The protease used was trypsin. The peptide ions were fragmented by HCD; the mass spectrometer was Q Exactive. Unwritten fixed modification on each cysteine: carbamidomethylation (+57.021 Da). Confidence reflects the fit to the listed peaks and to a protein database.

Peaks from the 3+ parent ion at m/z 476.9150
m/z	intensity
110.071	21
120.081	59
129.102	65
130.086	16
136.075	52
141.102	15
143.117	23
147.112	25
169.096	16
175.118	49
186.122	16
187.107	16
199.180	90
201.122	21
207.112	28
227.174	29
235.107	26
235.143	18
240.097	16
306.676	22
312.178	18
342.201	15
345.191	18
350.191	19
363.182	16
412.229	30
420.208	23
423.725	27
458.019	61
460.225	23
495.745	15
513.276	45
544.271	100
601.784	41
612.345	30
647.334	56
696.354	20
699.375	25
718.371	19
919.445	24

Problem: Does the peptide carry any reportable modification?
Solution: No modification to report.

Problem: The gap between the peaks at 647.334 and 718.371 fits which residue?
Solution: That is a gap of 71.037, so it matches alanine (A) (residue mass 71.037).

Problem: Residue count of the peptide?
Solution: Length: 13 residues.

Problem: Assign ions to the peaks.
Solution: 175.118 (y1 +R); 312.178 (y2 +H); 647.334 (y5 +PTH); 718.371 (y6 +A); 919.445 (y8 +SN); 460.225 (y8(2+)); 495.745 (y9(2+) +A); 544.271 (y10(2+) +P); 363.182 (y10(3+)); 601.784 (y11(2+) +D); 227.174 (b2 +LL); 342.201 (b3 +D); 199.180 (a2); 141.102 (internal PA-28); 169.096 (internal PA); 110.071 (immonium H)

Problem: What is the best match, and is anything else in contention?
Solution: LLDPASNAPTHHR [confident, 99%]